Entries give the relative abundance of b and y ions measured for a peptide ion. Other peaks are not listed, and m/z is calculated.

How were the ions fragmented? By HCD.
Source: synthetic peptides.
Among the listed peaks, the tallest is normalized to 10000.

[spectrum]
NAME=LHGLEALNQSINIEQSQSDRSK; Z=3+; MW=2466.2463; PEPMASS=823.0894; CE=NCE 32
No.,peak_mz,abundance,annotation
1,147.113,2632,y(1)
2,251.150,10000,b(2)
3,308.172,3684,b(3)
4,390.246,2632,y(3)
5,550.298,1578,b(5)
6,589.294,2106,y(10)++
7,592.305,2106,y(5)
8,621.336,4211,b(6)
9,720.363,2106,y(6)
10,734.420,3157,b(7)
11,807.396,4736,y(7)
12,848.462,3684,b(8)
13,867.424,2106,y(15)++
14,935.454,5791,y(8)
15,959.485,1578,y(17)++
16,976.521,2106,b(9)
17,1024.006,1578,y(18)++
18,1063.553,2106,b(10)
19,1064.497,10000,y(9)
20,1109.059,4736,y(20)++
21,1291.624,8423,y(11)
22,1404.708,2632,y(12)
23,1491.740,2632,y(13)

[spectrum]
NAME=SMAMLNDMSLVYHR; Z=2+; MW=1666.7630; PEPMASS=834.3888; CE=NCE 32
No.,peak_mz,abundance,annotation
1,175.119,3601,y(1)
2,219.080,5200,b(2)
3,290.117,10000,b(3)
4,312.178,1700,y(2)
5,421.157,1600,b(4)
6,475.241,3301,y(3)
7,534.241,400,b(5)
8,567.772,400,y(9)++
9,574.310,900,y(4)
10,687.394,1000,y(5)
11,725.352,300,y(12)++
12,763.311,300,b(7)
13,774.426,3401,y(6)
14,905.466,3501,y(7)
15,1020.493,3000,y(8)
16,1134.536,6802,y(9)
17,1247.620,3899,y(10)
18,1378.661,1200,y(11)
19,1449.698,1100,y(12)

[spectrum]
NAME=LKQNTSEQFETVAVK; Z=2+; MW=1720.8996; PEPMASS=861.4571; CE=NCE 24
No.,peak_mz,abundance,annotation
1,147.113,5000,y(1)
2,242.186,10000,b(2)
3,246.181,5000,y(2)
4,317.218,10000,y(3)
5,370.245,10000,b(3)
6,740.868,10000,y(13)++
7,804.915,10000,y(14)++
8,1137.579,10000,y(10)
9,1352.669,10000,y(12)
10,1480.728,10000,y(13)

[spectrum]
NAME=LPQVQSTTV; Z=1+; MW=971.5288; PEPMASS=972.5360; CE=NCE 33
No.,peak_mz,abundance,annotation
1,211.144,2842,b(2)
2,219.134,909,y(2)
3,320.182,454,y(3)
4,339.203,10000,b(3)
5,407.214,454,y(4)
6,438.271,9546,b(4)
7,535.272,1364,y(5)
8,566.330,6021,b(5)
9,634.341,682,y(6)
10,653.362,1932,b(6)
11,754.409,568,b(7)
12,855.457,341,b(8)
13,859.452,2273,y(8)

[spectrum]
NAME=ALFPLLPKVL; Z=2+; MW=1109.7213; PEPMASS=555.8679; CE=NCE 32
No.,peak_mz,abundance,annotation
1,132.102,600,y(1)
2,185.128,5098,b(2)
3,231.170,700,y(2)
4,332.197,700,b(3)
5,359.265,600,y(3)
6,390.273,7202,y(7)++
7,429.250,200,b(4)
8,456.318,10000,y(4)
9,463.807,2300,y(8)++
10,542.334,200,b(5)
11,569.402,3101,y(5)
12,655.418,300,b(6)
13,682.486,1500,y(6)
14,779.539,6802,y(7)
15,926.607,1200,y(8)